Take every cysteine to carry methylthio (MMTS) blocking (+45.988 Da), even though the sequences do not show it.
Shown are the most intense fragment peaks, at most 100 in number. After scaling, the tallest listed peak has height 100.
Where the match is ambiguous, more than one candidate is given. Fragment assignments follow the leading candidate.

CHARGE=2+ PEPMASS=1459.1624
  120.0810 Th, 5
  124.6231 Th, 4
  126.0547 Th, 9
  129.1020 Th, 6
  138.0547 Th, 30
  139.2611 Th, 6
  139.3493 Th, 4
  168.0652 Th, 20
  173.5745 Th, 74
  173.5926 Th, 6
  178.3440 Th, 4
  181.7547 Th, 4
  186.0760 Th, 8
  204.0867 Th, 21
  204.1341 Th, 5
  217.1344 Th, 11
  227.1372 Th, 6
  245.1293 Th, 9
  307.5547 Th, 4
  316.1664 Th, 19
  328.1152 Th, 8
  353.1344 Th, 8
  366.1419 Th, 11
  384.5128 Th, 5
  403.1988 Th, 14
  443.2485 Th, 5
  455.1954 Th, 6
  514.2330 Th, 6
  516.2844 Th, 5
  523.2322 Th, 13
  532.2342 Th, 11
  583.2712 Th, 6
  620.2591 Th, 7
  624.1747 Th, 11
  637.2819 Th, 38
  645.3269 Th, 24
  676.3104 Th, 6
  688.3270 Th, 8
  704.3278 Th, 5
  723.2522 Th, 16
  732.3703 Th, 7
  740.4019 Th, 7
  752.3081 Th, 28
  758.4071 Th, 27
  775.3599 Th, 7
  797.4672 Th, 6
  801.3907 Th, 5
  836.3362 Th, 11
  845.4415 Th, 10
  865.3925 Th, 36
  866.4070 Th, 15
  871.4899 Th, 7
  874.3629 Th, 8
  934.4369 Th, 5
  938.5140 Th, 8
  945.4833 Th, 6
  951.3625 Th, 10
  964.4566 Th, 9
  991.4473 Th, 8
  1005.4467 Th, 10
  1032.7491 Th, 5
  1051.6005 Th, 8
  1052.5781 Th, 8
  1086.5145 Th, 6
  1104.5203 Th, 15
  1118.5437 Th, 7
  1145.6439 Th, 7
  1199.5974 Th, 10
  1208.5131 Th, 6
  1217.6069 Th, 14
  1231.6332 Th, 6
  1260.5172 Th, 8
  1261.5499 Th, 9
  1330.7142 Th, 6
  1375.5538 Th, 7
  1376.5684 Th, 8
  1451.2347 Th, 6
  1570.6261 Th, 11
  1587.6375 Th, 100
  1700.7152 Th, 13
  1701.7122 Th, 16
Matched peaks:
* 120.0810 = imm. F
* 129.1020 = y1-H2O+
* 204.1341 = y2+
* 316.1664 = internal PFA
* 328.1152 = internal PDD
* 353.1344 = y3+
* 403.1988 = internal SPFA
* 443.2485 = internal SELL
* 523.2322 = y5+
* 620.2591 = y6-NH3+
* 637.2819 = y6+
* 645.3269 = internal PFASEL
* 704.3278 = b7+
* 723.2522 = internal PDDCFV
* 752.3081 = y7+
* 775.3599 = b8+
* 865.3925 = y8+
* 964.4566 = y9+
* 991.4473 = b10+
* 1086.5145 = b11-H2O+
* 1104.5203 = b11+
* 1199.5974 = b12-H2O+
* 1217.6069 = b12+
* 1260.5172 = y11+
* 1375.5538 = y12+
* 1376.5684 = y12+ isotope
* 1570.6261 = y14-NH3+
* 1587.6375 = y14+
* 1700.7152 = y15+
* 1701.7122 = y15+ isotope
Peptide matches:
  VADSSPFASELLIPDDCFVLDNGLCGK (confidence 99%)
Modifications: only the fixed ones
Calculated mass: 2916.3054 Da
Intensity explained: 48%
Cleavages seen: 15 of 26
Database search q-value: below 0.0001
Order taken from the database: V1-F7, S9-E10, P14-D15, C17-F18, G23-L24, G26-K27

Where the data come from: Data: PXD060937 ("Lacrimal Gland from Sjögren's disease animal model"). Taxon: Mus musculus. The study compares the lacrimal gland proteome of a mouse model of Sjögren's disease and aqueous-deficient dry eye with wild-type control mice. Lacrimal glands from 38-week-old male NOD-derived NOR/LtJ mice and age- and sex-matched BALB/c controls were analysed by label-free quantitative proteomics. Lacrimal glands lysed in 8 M urea buffer, sonicated; 200 µg protein digested with trypsin/Lys-C on S-Trap; nanoLC (C18, 120 min gradient) on Orbitrap Fusion, DDA top-20 HCD, label-free quantitation. Conditions of this sample: material: lacrimal gland; strain: NOR/LtJ (NOD-derived); health: Sjögren's disease model (dry eye); time: 38 weeks of age; extract: urea lysate, S-Trap tryptic digest. Digestion of the proteins employed trypsin. The measurements used Orbitrap Fusion ETD as the mass spectrometer and HCD for fragmentation.